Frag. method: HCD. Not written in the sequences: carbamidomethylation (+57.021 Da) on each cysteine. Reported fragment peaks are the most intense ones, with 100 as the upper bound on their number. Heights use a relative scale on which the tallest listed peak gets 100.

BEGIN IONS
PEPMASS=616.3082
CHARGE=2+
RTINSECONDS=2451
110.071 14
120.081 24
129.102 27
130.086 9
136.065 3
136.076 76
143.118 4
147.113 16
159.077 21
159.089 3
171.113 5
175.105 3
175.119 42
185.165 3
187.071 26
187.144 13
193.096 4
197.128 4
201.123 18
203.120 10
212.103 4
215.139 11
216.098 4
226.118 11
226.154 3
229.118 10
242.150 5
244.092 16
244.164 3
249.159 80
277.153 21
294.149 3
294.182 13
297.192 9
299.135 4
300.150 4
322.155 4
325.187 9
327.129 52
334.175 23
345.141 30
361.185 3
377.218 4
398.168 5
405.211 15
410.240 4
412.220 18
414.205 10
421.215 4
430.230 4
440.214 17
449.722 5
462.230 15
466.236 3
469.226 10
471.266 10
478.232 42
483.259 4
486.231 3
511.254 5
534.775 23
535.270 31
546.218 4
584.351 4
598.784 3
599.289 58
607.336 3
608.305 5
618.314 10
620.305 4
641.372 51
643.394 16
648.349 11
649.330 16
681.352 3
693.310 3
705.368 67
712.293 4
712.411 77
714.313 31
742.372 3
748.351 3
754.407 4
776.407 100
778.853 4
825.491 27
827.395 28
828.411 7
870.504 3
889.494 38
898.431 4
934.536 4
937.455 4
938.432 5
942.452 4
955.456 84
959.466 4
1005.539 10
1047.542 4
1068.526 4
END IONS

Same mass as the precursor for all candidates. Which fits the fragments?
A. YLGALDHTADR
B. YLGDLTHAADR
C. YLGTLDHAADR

Chosen: A (YLGALDHTADR). Matched b and y ions by option: 18 for A, 11 for B and 11 for C.

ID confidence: 99%
Marked peaks:
imm(H) 110.07
imm(Y) 136.08
y1 175.12
int LGA 242.15
a2 249.16
b2 277.15
y5++ 300.15
b3 334.18
y3 361.19
a4 377.22
b4 405.21
y7++ 414.21
y8++ 449.72
y4 462.23
y9-H2O++ 469.23
y9++ 478.23
y10++ 534.78
y5 599.29
y6 714.31
y7 827.40
y8 898.43
y9-H2O 937.46
y9-NH3 938.43
b9 942.45
y9 955.46
y10 1068.53